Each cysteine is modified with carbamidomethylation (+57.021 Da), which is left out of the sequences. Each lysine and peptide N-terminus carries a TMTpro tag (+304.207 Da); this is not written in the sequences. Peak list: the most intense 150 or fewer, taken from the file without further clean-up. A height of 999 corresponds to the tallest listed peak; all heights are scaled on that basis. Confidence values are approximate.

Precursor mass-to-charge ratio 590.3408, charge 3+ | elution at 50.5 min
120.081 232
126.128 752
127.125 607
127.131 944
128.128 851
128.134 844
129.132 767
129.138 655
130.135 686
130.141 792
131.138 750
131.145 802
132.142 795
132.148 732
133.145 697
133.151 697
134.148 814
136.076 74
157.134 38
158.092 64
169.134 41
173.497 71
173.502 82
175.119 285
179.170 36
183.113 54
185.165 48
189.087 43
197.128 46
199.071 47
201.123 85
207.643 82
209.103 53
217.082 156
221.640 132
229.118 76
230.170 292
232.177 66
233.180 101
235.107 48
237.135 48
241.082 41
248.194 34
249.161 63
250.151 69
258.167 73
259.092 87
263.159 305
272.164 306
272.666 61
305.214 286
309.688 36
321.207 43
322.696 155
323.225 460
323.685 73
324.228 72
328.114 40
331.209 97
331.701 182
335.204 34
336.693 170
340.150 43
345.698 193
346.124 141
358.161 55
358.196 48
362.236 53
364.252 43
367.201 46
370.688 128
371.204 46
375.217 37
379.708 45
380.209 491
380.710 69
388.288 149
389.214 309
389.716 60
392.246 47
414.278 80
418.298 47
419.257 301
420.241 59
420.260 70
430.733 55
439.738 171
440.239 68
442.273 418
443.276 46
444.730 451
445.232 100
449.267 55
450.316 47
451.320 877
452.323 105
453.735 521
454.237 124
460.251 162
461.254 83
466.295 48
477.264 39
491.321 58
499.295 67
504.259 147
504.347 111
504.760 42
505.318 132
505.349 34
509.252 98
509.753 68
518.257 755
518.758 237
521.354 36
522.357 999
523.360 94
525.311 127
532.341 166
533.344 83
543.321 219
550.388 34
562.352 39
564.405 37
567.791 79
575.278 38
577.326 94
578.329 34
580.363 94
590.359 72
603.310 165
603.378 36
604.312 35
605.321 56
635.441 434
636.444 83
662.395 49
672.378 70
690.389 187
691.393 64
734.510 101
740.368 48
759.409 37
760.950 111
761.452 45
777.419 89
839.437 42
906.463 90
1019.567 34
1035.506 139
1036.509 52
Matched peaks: 120.081 (immonium F), 126.128 (reporter ion), 127.125 (reporter ion), 127.131 (reporter ion), 128.128 (reporter ion), 128.134 (reporter ion), 129.132 (reporter ion), 129.138 (reporter ion), 130.135 (reporter ion), 130.141 (reporter ion), 131.138 (reporter ion), 131.145 (reporter ion), 132.142 (reporter ion), 132.148 (reporter ion), 133.145 (reporter ion), 133.151 (reporter ion), 134.148 (reporter ion), 189.087 (int. SE-CO), 199.071 (int. SE-H2O), 201.123 (int. EV-CO), 217.082 (int. SE), 221.640 (b1^2), 229.118 (int. EV), 235.107 (int. FS), 241.082 (int. EE-H2O), 259.092 (int. EE), 263.159 (b2-H2O^2), 272.164 (b2^2), 272.666 (b2^2+i), 305.214 (intact tag), 328.114 (int. SEE-H2O), 336.693 (b3-H2O^2), 340.150 (int. EEV-H2O), 345.698 (b3^2), 346.124 (int. SEE), 358.161 (int. EEV), 380.209 (b4-H2O^2), 380.710 (b4-H2O^2+i), 389.214 (b4^2), 389.716 (b4^2+i), 414.278 (a1), 442.273 (b1), 443.276 (b1+i), 444.730 (b5-H2O^2), 445.232 (b5-H2O^2+i), 451.320 (y1), 452.323 (y1+i), 453.735 (b5^2), 454.237 (b5^2+i), 504.347 (y2-H2O), 505.349 (y2-H2O+i), 509.252 (b6-H2O^2), 509.753 (b6-H2O^2+i), 518.257 (b6^2), 518.758 (b6^2+i), 522.357 (y2), 523.360 (y2+i), 525.311 (b2-H2O), 543.321 (b2), 567.791 (b7^2), 635.441 (y3), 636.444 (y3+i), 662.395 (a3), 672.378 (b3-H2O), 690.389 (b3), 691.393 (b3+i), 734.510 (y4), 759.409 (b4-H2O), 777.419 (b4), 906.463 (b5), 1035.506 (b6), 1036.509 (b6+i)
Peptide: HTFSEEVLAK (confidence 0.99)
PTMs: only the fixed ones | Elemental formula: C68[13C]14H131N15[15N]4O23 | Monoisotopic mass: 1768.0016 Da | Share of listed intensity explained: 78% | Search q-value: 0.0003 | Measured neutral mass: 1768.001 Da

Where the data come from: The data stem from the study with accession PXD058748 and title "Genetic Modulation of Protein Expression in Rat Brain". The sample derives from Rattus norvegicus. Sample details: material: whole brain. Digestion protease: trypsin. Measured on Orbitrap Fusion (HCD).